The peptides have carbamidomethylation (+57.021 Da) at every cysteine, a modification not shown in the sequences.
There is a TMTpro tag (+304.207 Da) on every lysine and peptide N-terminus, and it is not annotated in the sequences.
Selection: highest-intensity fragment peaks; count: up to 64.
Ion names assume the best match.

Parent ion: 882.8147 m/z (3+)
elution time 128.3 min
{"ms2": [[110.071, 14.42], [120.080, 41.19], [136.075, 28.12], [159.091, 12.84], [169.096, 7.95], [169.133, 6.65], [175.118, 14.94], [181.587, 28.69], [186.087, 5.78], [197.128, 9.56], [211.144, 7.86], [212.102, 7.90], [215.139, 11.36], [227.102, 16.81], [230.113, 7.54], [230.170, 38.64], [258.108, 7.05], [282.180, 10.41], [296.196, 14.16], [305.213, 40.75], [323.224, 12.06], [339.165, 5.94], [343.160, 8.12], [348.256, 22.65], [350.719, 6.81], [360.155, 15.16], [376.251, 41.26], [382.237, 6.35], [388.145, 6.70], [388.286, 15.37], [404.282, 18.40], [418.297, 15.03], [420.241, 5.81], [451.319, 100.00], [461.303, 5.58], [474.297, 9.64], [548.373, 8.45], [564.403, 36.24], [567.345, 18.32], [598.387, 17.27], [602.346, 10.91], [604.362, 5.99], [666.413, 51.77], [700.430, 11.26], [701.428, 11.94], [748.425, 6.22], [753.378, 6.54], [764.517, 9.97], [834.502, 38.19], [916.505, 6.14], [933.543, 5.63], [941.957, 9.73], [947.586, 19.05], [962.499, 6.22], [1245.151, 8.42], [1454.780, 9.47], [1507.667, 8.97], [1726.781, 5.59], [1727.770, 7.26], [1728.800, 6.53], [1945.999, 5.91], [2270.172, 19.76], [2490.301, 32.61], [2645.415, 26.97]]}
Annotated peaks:
451.319	y1 +K
564.403	y2 +L
764.517	y4 +SI
1454.780	y9
376.251	b1 +A
602.346	b3 +PE
916.505	b6 +VSQ
348.256	a1
136.075	Y immonium
305.213	whole tag
Interpretation: APEVSQYIYQVYDSILK plus a sodium ion in place of a proton (+21.982 Da), site not determined, 90%
Organism: Mus musculus
Precursor neutral mass: 2645.422 Da

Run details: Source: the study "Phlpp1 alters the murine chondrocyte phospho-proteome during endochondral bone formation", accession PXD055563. The sample originates from Mus musculus. The sample: material: chondrocytes; extract: total protein (unenriched); fraction: 02. Proteolysis: trypsin. Note that the instrument was Orbitrap Fusion Lumos.